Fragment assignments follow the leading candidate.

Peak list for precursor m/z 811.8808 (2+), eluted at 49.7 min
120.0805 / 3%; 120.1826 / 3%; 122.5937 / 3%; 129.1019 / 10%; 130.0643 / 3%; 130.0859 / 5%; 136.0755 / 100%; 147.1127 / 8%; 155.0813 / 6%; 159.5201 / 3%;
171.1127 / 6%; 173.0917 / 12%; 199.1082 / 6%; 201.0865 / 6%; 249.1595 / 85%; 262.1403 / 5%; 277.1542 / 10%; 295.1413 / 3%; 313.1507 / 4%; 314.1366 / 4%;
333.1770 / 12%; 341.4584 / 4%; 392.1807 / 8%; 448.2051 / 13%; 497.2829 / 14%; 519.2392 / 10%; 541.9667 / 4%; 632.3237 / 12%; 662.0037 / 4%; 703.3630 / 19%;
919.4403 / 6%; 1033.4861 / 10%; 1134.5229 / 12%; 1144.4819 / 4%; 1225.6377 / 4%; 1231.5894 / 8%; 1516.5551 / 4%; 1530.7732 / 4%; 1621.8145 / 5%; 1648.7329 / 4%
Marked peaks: Imm-Y (136.08); a2 (249.16); y7 (703.36); y4 (448.21); y11 (1134.52); int(EA-CO) (173.09); y6 (632.32); y3 (333.18); y5 (519.24); b2 (277.15); y10 (1033.49); y1-H2O (129.10); y12 (1231.59); y1 (147.11); b3 (392.18); int(PT-CO) (171.11); int(PT) (199.11); int(EA) (201.09); y9 (919.44); y2 (262.14); y1-NH3 (130.09); int(PTN) (313.15); int(DPT) (314.14); int(PTN-H2O) (295.14)
Ranking:
- YIDPTNSEALADADK - very strong, 99%
Calculated mass: 1621.7471 Da; Mass error: -0.1 ppm; Share of listed intensity explained: 84%; Cleavages seen: 12 of 14; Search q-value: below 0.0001; Source protein: Leucine--tRNA ligase (leuS, A0A0B6AX58); Residues: 503-517; Taxon: Priestia megaterium; Stretches of unproven order: Y1-I2, S7-E8

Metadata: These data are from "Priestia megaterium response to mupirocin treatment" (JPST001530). Species sampled: Priestia megaterium NBRC 15308 = ATCC 14581. Experimental condition: strain: NBRC 15308 (ATCC 14581). Proteins were cut into peptides with trypsin. Data acquired on Q Exactive.